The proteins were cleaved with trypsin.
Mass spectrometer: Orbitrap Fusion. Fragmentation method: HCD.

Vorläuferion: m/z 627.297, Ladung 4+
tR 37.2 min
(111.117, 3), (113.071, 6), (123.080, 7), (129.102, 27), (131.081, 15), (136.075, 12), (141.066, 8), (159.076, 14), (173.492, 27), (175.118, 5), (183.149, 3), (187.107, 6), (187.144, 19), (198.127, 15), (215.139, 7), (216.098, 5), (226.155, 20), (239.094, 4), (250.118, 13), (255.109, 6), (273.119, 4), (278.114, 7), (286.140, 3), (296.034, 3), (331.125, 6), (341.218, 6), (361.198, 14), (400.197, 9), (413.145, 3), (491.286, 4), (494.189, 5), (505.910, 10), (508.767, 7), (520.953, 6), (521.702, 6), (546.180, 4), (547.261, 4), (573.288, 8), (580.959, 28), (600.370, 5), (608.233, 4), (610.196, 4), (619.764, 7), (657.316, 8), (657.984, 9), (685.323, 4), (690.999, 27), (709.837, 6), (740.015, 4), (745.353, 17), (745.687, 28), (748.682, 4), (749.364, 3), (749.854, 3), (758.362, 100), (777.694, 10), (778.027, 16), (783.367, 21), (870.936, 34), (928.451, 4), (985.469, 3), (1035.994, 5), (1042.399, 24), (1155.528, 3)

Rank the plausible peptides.
1) GTNYTNDPKPGTDEALERGEWR (99%)

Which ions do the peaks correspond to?
- y13++, 758.362
- y15++, 870.936
- y19+++ 13C, 745.687
- y15+++, 580.959
- y18+++, 690.999
- y20+++, 783.367
- internal PK, 226.155
- y19+++, 745.353
- b21+++, 778.027
- a2, 131.081
- y2, 361.198
- b2, 159.076
- internal NY-CO, 250.118
- immonium Y, 136.075
- y13+++, 505.910
- y9++, 573.288
- b2-H2O, 141.066
- y17+++, 657.316
- y8++, 508.767
- internal NY, 278.114
- b3-H2O, 255.109
- y12++, 709.837
- internal TND, 331.125
- y18++, 1035.994
- internal TN, 216.098
- y1, 175.118
- internal YTND, 494.189
- b3, 273.119
- y16++, 928.451
- y4, 547.261
- y17++, 985.469
- y13-H2O++, 749.364
- y13-NH3++, 749.854